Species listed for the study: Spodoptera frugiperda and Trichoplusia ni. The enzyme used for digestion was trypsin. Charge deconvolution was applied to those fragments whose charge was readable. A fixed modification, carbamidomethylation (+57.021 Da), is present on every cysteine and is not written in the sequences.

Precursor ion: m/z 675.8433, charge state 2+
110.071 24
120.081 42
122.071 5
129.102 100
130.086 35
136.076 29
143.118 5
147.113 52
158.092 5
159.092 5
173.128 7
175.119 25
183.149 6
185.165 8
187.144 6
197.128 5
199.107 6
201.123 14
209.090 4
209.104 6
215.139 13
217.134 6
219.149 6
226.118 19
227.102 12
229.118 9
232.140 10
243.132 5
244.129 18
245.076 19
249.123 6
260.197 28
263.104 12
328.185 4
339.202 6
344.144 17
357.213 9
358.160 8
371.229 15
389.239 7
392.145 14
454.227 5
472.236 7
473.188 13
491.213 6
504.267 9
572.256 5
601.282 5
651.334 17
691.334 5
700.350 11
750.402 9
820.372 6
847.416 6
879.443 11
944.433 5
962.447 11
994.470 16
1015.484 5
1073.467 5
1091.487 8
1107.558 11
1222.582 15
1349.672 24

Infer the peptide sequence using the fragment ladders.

With m/z 675.8433 and charge 2+, the precursor has a neutral mass of 1349.672 Da.

y series | from C-terminus | start H2O + H+ (19.018):
y1 147.113: +128.095 = K
y2 260.197: +113.084 = L/I
y3 389.239: +129.042 = E
y4 504.267: +115.028 = D
y5 651.334: +147.067 = F
y6 750.402: +99.068 = V
y7 879.443: +129.041 = E
y8 994.470: +115.027 = D
y9 1107.558: +113.088 = L/I
y10 1222.582: +115.024 = D
Last y -> MH+ (whole peptide): 128.10 = K

b fragments, read from the N-terminus, starting with one proton (1.007):
b2 244.129: +243.122 = tentatively D + K, or R + S, order unknown
b3 357.213: +113.084 = L/I
b4 472.236: +115.023 = D
b5 601.282: +129.046 = E
b6 700.350: +99.068 = V
b7 847.416: +147.066 = F
b8 962.447: +115.031 = D
b9 1091.487: +129.040 = E
From the last b ion to the whole peptide (MH+, less water): 241.18 = tentatively K + L/I, order unknown

The spectrum is assigned to KDIDEVFDEIK, calculated mass 1349.671 Da. The steps do not tell L from I, so the letters chosen there are not shown by the ladders.

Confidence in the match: confident
Interpreted peaks: 120.081: immonium F, 129.102: y1-H2O, 130.086: y1-NH3, 147.113: y1, 201.123: int. DI-CO, 215.139: int. EI-CO, 226.118: b2-H2O, 227.102: b2-NH3, 229.118: int. DI, 243.132: int. EI, 244.129: b2, 245.076: int. DE, 260.197: y2, 263.104: int. FD, 339.202: b3-H2O, 344.144: int. DID, 357.213: b3, 358.160: int. IDE, 371.229: y3-H2O, 389.239: y3, 392.145: int. FDE, 454.227: b4-H2O, 472.236: b4, 473.188: int. DIDE, 491.213: int. DEVF, 504.267: y4, 601.282: b5, 651.334: y5, 700.350: b6, 750.402: y6, 847.416: b7, 879.443: y7, 944.433: b8-H2O, 962.447: b8, 994.470: y8, 1091.487: b9, 1107.558: y9, 1222.582: y10